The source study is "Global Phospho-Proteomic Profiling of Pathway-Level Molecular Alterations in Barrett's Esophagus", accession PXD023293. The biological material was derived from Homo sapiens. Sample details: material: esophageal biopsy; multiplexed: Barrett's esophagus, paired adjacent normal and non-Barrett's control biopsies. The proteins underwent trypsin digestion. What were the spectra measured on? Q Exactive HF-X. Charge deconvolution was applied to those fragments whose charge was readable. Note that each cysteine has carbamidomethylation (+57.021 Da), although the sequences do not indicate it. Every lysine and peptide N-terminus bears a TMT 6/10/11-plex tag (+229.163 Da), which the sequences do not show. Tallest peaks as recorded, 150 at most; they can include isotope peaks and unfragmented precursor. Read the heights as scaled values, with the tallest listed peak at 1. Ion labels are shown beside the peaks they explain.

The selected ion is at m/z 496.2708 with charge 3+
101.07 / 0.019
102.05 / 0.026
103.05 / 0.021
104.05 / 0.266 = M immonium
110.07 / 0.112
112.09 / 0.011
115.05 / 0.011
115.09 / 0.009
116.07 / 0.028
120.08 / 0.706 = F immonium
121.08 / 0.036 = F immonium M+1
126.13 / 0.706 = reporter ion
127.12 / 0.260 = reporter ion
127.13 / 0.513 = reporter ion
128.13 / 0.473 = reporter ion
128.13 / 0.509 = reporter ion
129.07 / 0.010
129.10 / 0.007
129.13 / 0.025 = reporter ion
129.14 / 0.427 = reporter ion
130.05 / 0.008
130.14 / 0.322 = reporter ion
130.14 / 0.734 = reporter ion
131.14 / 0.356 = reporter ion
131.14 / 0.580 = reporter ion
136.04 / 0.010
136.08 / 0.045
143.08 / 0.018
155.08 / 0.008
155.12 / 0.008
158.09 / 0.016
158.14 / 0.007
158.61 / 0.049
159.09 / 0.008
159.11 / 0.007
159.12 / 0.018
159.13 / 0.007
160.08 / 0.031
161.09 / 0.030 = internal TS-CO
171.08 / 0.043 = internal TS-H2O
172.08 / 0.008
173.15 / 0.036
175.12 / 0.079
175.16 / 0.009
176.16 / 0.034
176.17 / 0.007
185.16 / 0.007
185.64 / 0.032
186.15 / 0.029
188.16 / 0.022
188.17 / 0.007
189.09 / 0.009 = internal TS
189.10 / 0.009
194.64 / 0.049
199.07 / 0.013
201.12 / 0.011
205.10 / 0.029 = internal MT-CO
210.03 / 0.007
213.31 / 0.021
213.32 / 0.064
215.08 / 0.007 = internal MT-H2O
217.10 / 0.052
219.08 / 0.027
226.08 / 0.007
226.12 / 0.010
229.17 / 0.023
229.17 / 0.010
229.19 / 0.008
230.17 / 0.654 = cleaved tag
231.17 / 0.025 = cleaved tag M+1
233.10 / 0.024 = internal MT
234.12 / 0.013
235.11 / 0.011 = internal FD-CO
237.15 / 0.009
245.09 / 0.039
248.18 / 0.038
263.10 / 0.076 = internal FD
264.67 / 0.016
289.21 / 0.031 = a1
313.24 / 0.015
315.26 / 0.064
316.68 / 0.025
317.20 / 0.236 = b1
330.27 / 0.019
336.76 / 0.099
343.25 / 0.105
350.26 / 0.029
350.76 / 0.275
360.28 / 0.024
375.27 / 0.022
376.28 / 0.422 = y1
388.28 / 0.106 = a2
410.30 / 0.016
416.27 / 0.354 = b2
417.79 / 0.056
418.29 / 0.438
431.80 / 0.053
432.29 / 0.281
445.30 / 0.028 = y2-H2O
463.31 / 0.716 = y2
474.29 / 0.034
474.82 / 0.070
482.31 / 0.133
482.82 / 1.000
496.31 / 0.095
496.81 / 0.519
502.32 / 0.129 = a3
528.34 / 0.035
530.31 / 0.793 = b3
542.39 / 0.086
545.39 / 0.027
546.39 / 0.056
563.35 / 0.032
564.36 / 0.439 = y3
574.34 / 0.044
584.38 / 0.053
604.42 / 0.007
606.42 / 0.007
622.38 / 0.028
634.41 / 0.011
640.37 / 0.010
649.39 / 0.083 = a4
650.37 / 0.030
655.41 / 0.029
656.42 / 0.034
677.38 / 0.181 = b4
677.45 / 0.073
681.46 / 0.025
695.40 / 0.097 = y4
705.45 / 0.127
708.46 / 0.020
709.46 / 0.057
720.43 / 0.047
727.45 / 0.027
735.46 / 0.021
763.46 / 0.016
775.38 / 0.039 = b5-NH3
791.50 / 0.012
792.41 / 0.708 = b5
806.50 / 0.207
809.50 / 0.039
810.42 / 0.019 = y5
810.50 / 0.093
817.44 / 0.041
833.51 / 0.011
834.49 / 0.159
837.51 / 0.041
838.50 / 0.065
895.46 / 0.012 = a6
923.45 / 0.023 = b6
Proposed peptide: SVNFDMTSK 99%
Modified residues: only the fixed ones | Chemical formula: C59[13C]8H109N13[15N]2O20S | Calculated monoisotopic mass: 1485.7903 Da | Error: +0.2 ppm | Explained intensity: 65% | Bond coverage: 8 of 8 | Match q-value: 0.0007 | Protein match: Programmed cell death 6-interacting protein (PDCD6IP, Q8WUM4) | Taxon: Homo sapiens